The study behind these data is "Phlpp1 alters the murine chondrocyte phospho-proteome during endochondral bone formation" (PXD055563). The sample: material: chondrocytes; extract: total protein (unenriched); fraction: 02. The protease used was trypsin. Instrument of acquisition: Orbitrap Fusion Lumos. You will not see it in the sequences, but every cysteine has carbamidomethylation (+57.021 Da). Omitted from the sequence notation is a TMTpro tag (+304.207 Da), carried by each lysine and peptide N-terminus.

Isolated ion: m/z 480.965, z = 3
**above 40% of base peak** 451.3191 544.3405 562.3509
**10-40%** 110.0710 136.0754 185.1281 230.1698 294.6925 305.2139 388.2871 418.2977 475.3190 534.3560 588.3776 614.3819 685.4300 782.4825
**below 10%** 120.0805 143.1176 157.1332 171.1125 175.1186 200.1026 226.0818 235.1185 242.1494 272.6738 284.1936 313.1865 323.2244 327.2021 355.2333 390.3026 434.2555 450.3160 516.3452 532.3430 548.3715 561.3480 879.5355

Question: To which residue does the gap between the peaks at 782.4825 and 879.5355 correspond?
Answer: gap=97.0530; residue=proline (P); residue mass=97.0528

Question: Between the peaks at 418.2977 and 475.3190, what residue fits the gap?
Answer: Here the gap is 57.0213, a match for glycine (G) with its residue mass of 57.0215.

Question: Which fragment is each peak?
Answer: 451.32 is y1; 588.38 is y2; 294.69 is y2++; 685.43 is y3; 782.48 is y4; 879.54 is y5; 418.30 is b1; 475.32 is b2; 562.35 is b3; 544.34 is b3-H2O; 390.30 is a1; 534.36 is a3; 235.12 is int. PH; 110.07 is imm. H; 305.21 is tag ion

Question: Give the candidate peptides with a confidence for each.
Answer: LGSPPPHK, probability 99%

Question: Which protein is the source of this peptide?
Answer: Switch-associated protein 70 (Swap70, Q6A028), residues 310 to 317.